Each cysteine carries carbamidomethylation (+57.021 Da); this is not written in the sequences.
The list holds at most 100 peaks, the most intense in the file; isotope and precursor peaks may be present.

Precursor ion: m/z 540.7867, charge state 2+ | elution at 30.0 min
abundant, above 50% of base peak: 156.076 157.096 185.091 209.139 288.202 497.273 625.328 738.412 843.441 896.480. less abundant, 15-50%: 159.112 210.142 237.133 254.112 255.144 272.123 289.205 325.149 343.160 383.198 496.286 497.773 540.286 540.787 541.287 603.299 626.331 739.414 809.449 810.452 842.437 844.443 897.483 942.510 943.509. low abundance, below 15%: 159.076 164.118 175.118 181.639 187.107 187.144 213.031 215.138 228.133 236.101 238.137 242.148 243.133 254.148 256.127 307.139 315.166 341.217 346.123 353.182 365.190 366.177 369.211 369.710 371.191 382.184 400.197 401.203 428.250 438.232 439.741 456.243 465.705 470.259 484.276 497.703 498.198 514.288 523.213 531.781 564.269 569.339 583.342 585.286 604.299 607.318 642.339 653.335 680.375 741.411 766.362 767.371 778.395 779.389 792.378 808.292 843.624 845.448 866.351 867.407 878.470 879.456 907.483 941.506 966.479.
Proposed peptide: SPSALELQVH
Match confidence: 0.99
Also possible: none in contention
Mods: none | Elemental formula: C47H77N13O16 | Calculated mass: 1079.5611 Da | Precursor mass error: -2.1 ppm | Backbone bonds with an ion: 9 of 9 | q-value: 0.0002 | Precursor neutral mass: 1079.559 Da | Peptide ends: one end was not made by the enzyme | Residues whose order the peaks leave open: none
Annotated peaks: 896.48 is y_8 | 738.41 is y_6 | 497.27 is y_9^2+ | 625.33 is y_5 | 156.08 is y_1 | 157.10 is a_2 | 185.09 is b_2 | 237.13 is y_2-18 | 496.29 is y_4 | 897.48 is y_8 M+1 | 809.45 is y_7 | 540.79 is precursor^2+ | 255.14 is y_2 | 325.15 is b_4-18 | 497.77 is y_9^2+ M+1 | 254.11 is b_3-18 | 739.41 is y_6 M+1 | 343.16 is b_4 | 272.12 is b_3 | 810.45 is y_7 M+1 | 383.20 is y_3 | 541.29 is precursor^2+ M+1 | 626.33 is y_5 M+1 | 607.32 is y_5-18 | 878.47 is y_8-18 | 401.20 is int. SALE | 371.19 is int. ELQ | 215.14 is int. LE-28 | 879.46 is y_8-17 | 238.14 is y_2-18 M+1 | 428.25 is a_5 | 456.24 is b_5 | 585.29 is b_6 | 484.28 is int. LELQ | 243.13 is int. LE | 341.22 is int. LQV | 256.13 is int. PSA | 470.26 is int. ELQV | 366.18 is y_3-17 | 369.71 is y_6^2+ | 353.18 is int. ELQ-18 | 438.23 is b_5-18 | 159.08 is int. SA | 228.13 is int. QV | 531.78 is precursor-18^2+ | 365.19 is y_3-18 | 315.17 is a_4 | 439.74 is y_8-18^2+ | 242.15 is int. LQ | 369.21 is int. PSAL | 907.48 is b_9-18

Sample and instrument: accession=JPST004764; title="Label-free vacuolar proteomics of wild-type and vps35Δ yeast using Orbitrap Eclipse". Sample: Saccharomyces cerevisiae. The proteins underwent trypsin digestion. For these measurements the instrument was Orbitrap Eclipse and fragmentation was done by HCD.